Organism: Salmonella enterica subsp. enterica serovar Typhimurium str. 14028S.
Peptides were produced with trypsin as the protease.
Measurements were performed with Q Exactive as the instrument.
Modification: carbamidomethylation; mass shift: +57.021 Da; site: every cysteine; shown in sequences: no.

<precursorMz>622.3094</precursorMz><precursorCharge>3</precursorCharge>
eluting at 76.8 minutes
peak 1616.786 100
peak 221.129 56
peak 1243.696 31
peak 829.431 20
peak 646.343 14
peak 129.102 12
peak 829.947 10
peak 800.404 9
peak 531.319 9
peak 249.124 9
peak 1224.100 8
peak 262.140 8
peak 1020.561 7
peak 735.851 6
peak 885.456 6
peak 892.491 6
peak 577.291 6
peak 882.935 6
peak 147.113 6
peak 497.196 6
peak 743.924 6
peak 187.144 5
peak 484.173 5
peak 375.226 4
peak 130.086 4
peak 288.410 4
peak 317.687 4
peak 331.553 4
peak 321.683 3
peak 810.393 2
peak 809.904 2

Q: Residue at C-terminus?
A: K = lysine.

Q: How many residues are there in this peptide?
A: Peptide length = 17 residues.

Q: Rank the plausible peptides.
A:
1) TFGAEDSHKFVN[Deamidated]GVLDK 0.98

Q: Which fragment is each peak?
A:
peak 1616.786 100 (y15)
peak 221.129 56 (a2)
peak 1243.696 31 (unassigned)
peak 829.431 20 (unassigned)
peak 646.343 14 (y6)
peak 129.102 12 (y1-H2O)
peak 829.947 10 (unassigned)
peak 800.404 9 (unassigned)
peak 531.319 9 (y5)
peak 249.124 9 (b2)
peak 1224.100 8 (unassigned)
peak 262.140 8 (y2)
peak 1020.561 7 (y9)
peak 735.851 6 (y13-H2O²⁺)
peak 885.456 6 (unassigned)
peak 892.491 6 (y8)
peak 577.291 6 (unassigned)
peak 882.935 6 (unassigned)
peak 147.113 6 (y1)
peak 497.196 6 (unassigned)
peak 743.924 6 (unassigned)
peak 187.144 5 (unassigned)
peak 484.173 5 (unassigned)
peak 375.226 4 (y3)
peak 130.086 4 (y1-NH3)
peak 288.410 4 (unassigned)
peak 317.687 4 (unassigned)
peak 331.553 4 (unassigned)
peak 321.683 3 (unassigned)
peak 810.393 2 (unassigned)
peak 809.904 2 (unassigned)

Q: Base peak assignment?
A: Assignment for m/z 1616.786: y15, i.e. the last 15 residues (GAEDSHKFVNGVLDK), charge 1+.

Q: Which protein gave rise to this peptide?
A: Transcription antitermination protein NusB (nusB, Q8ZRD3, Salmonella typhimurium), residues 113 to 129; it is shared, with other genes numbering 2.